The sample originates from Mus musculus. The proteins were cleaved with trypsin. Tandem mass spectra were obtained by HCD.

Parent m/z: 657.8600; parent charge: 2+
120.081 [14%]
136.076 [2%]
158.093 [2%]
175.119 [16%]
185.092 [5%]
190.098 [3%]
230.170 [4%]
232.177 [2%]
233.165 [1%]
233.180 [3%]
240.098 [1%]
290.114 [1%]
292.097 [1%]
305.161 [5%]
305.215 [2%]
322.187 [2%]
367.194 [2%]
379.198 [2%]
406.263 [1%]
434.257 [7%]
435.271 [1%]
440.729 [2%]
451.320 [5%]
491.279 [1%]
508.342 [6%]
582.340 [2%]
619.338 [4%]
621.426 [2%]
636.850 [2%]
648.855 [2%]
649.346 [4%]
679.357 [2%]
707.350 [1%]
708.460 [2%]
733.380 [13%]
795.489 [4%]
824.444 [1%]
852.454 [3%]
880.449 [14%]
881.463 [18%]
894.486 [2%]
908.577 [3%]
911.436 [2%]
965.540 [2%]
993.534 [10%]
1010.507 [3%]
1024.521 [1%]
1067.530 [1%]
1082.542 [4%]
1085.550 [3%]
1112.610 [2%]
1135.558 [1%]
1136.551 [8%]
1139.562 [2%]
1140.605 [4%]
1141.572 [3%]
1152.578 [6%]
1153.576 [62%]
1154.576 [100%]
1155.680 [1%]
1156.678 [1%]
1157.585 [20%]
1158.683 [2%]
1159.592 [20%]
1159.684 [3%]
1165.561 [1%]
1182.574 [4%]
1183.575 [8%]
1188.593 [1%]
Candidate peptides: {"[TMTpro]-EGQNFIFR": "very strong"}
PTMs: a TMTpro tag on the N-terminus; Monoisotopic mass: 1313.7053 Da; Share of listed intensity explained: 29%; Bonds covered: 7 of 7; Source protein: E3 ubiquitin-protein ligase HECTD1 (Hectd1, Q69ZR2); Residues: 1064-1071; Taxon: Mus musculus; Neutral mass: 1313.705 Da
Ion assignments:
175.119  y1
322.187  y2
435.271  y3
582.340  y4
824.444  y6
881.463  y7
434.257  b1
491.279  b2
619.338  b3
733.380  b4
880.449  b5
993.534  b6
1140.605  b7
158.093  y1-NH3
305.161  y2-NH3
679.357  y5-NH3
406.263  a1
852.454  a5
965.540  a6
1112.610  a7
648.855  precursor-H2O++
649.346  precursor-NH3++
120.081  imm. F
305.215  whole tag